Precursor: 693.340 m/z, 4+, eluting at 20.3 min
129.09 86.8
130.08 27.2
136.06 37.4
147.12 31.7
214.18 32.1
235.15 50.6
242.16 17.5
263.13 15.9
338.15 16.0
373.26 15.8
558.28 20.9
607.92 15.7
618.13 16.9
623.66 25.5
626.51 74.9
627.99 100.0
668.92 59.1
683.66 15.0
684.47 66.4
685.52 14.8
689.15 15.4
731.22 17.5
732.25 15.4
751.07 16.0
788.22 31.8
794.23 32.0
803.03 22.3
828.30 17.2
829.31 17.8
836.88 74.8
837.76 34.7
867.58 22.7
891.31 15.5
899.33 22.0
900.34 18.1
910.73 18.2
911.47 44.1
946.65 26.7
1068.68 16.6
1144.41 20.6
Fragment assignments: y1-H2O (129.09), Y immonium (136.06), y1 (147.12), a2 (235.15), y2-H2O (242.16), b2 (263.13), y3 (373.26), y15^3+ (607.92), y10^2+ (626.51), prec-H2O^4+ (689.15), y19^3+ or b13-H2O^2+ (751.07), y13^2+ (803.03), y21^3+ (836.88), y14^2+ (867.58), y22^3+ (891.31), y16^2+ (946.65), y18^2+ (1068.68)
Possible sequences:
  VYKEDDEASEESHPINWRPDLLK: high, 99%
Calculated monoisotopic mass: 2769.3246 Da
Share of listed intensity explained: 45%
Backbone bonds with an ion: 10 of 22
Source protein: Pleiotropic regulator 1 (Tango4, Q9VYQ9)
Protein positions: 456-478
Organism: Drosophila melanogaster
Precursor neutral mass: 2769.331 Da

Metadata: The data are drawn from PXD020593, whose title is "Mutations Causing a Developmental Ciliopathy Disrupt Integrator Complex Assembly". The study covers Drosophila melanogaster and Homo sapiens. The sample: strain: S2. Proteins were cut into peptides with trypsin. These spectra were measured on Orbitrap Fusion. Low-resolution MS/MS; allow 0.5 m/z on fragment masses.